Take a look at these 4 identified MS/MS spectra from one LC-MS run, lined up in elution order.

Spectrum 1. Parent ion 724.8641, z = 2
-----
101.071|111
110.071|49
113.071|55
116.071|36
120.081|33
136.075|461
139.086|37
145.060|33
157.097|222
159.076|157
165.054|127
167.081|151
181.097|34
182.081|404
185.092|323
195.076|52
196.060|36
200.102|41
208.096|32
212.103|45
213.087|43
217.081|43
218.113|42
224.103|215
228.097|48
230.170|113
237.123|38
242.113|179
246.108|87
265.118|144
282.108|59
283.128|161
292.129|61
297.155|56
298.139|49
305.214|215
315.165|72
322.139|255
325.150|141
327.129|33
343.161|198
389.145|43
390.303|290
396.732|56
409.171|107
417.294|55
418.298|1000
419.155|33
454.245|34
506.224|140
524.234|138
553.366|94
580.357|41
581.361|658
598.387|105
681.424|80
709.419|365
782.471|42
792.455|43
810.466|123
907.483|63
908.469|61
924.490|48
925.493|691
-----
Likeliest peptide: [+304.2071]-LYQTDPSGTY (firm, 99%)
Cleavages seen: 7 of 9
Termini: one end was not made by the enzyme
Labelled peaks: y1 = 182.081, y2 = 283.128, y5 = 524.234, b1 = 418.298, b2 = 581.361, b3 = 709.419, b4 = 810.466, b5 = 925.493, y2-H2O = 265.118, y3-H2O = 322.139, y4-H2O = 409.171, y5-H2O = 506.224, b4-H2O = 792.455, b5-H2O = 907.483, b5-NH3 = 908.469, a1 = 390.303, a2 = 553.366, a3 = 681.424, a4 = 782.471, internal SG = 145.060, internal PS-CO = 157.097, internal GT = 159.076, internal PS-H2O = 167.081, internal PS = 185.092, internal DP = 213.087, internal TD = 217.081, internal PSG-H2O = 224.103, internal SGT-H2O = 228.097, internal PSG = 242.113, internal SGT = 246.108, internal YQ = 292.129, internal PSGT = 343.161, imm(Q) = 101.071, imm(Y) = 136.075, cleaved tag = 305.214

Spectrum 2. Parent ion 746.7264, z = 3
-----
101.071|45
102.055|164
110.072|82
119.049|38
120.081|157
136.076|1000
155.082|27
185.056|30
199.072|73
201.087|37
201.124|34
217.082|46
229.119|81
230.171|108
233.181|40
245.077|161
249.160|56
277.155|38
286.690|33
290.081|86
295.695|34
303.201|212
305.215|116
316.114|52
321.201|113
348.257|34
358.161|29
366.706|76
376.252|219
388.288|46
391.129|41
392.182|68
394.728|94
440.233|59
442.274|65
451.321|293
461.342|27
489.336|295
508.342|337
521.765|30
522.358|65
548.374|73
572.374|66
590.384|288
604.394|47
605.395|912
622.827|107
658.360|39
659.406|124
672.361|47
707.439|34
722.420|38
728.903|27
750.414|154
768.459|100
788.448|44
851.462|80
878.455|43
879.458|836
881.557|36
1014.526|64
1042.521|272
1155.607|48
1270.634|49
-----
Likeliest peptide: [+304.2071]-AITC[+57.0215]EYLDEAYPGK[+304.2071] (firm, 99%)
Cleavages seen: 12 of 13
Termini: one end was not made by the enzyme
Labelled peaks: y1 = 451.321, y2 = 508.342, y3 = 605.395, y3 2+ = 303.201, y4 = 768.459, b1 = 376.252, b2 = 489.336, b3 = 590.384, b4 = 750.414, b5 = 879.458, b6 = 1042.521, b7 = 1155.607, b8 = 1270.634, b3-H2O = 572.374, a1 = 348.257, a2 = 461.342, a4 = 722.420, a5 = 851.462, a6 = 1014.526, internal PG = 155.082, internal EA = 201.087, internal LD-CO = 201.124, internal DE-CO = 217.082, internal LD = 229.119, internal DE = 245.077, internal YL-CO = 249.160, internal YL = 277.155, internal C[+57.0215]E = 290.081, internal DEA = 316.114, internal LDE = 358.161, internal TC[+57.0215]E = 391.129, internal YLD = 392.182, imm(E) = 102.055, imm(Y) = 136.076, cleaved tag = 305.215

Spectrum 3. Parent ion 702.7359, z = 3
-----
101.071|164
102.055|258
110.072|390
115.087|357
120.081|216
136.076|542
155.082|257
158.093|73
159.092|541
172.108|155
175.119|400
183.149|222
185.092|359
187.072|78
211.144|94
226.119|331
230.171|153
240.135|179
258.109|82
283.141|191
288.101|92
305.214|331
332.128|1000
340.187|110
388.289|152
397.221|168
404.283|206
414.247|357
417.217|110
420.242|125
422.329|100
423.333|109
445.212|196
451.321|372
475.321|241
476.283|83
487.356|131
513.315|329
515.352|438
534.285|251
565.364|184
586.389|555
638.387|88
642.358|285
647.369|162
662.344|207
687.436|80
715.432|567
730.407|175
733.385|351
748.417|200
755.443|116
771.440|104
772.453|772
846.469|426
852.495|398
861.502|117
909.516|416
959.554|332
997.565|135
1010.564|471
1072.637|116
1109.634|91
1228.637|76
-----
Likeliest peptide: [+304.2071]-PLAEGPQVTGPIEVPAAR (firm, 99%)
Cleavages seen: 13 of 17
Labelled peaks: y1 = 175.119, y4 = 414.247, y5 = 513.315, y6 = 642.358, y7 = 755.443, y8 = 852.495, y9 = 909.516, y10 = 1010.564, y11 = 1109.634, b2 = 515.352, b3 = 586.389, b4 = 715.432, b5 = 772.453, b7 = 997.565, y1-NH3 = 158.093, y4-NH3 = 397.221, a2 = 487.356, a4 = 687.436, internal PAA = 240.135, internal AEG = 258.109, internal GPQ = 283.141, internal PIE = 340.187, imm(Q) = 101.071, imm(E) = 102.055, cleaved tag = 305.214

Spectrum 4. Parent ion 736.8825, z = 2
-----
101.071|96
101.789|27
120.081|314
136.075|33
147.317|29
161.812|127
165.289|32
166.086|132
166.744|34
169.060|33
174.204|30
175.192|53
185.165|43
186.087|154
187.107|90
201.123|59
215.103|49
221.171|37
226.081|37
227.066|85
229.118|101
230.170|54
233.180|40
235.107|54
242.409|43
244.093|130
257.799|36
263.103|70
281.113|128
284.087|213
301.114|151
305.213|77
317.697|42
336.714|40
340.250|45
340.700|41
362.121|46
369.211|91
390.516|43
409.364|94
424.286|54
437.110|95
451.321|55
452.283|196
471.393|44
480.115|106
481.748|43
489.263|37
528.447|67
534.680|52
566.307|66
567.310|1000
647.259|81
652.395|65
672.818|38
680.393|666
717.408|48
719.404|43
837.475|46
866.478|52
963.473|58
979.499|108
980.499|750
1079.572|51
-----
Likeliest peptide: [+304.2071]-FDLGQDVIDF (firm, 99%)
Cleavages seen: 7 of 9
Termini: one end was not made by the enzyme
Labelled peaks: y1 = 166.086, y2 = 281.113, b1 = 452.283, b2 = 567.310, b3 = 680.393, b6 = 980.499, b7 = 1079.572, y2-H2O = 263.103, b4-H2O = 719.404, b6-NH3 = 963.473, a1 = 424.286, a3 = 652.395, internal GQ = 186.087, internal DV-CO = 187.107, internal DL-CO = 201.123, internal DV = 215.103, internal DL = 229.118, internal QD = 244.093, internal GQD = 301.114, imm(Q) = 101.071, imm(F) = 120.081, cleaved tag = 305.213

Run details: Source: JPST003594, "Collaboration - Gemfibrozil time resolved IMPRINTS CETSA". organism=Homo sapiens. PC3 cells treated with gemfibrozil or DMSO, heat-challenged at several temperatures, soluble proteins digested, TMT16 labelled and pooled per temperature, fractionated offline, analysed on a Q Exactive. The sample was digested using trypsin. Note that the data were acquired on Q Exactive with HCD fragmentation.